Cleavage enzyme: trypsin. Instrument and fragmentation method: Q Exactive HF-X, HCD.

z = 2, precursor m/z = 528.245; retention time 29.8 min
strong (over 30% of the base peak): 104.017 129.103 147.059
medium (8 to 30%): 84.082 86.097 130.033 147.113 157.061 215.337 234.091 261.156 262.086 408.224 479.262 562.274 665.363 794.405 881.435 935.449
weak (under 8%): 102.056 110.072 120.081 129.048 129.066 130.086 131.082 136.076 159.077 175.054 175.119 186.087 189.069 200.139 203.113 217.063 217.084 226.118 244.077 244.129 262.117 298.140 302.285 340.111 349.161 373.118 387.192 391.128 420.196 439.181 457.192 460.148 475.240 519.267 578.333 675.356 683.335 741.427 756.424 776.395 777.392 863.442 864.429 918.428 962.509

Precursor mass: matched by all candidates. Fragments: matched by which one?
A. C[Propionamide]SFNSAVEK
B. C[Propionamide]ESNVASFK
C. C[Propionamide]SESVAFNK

It's C: C[Propionamide]SESVAFNK.

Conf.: 0.90
Fragment ions:
- imm. K-NH3, 84.08
- imm. E, 102.06
- imm. F, 120.08
- y1-H2O, 129.10
- y1-NH3, 130.09
- a1, 147.06
- y1, 147.11
- a2, 234.09
- b2-H2O, 244.08
- y2-NH3, 244.13
- y2, 261.16
- b2, 262.09
- b3-H2O, 373.12
- b3, 391.13
- y3, 408.22
- b4-H2O, 460.15
- y4, 479.26
- y5, 578.33
- y6, 665.36
- y7-H2O, 776.40
- y7, 794.41
- y8, 881.44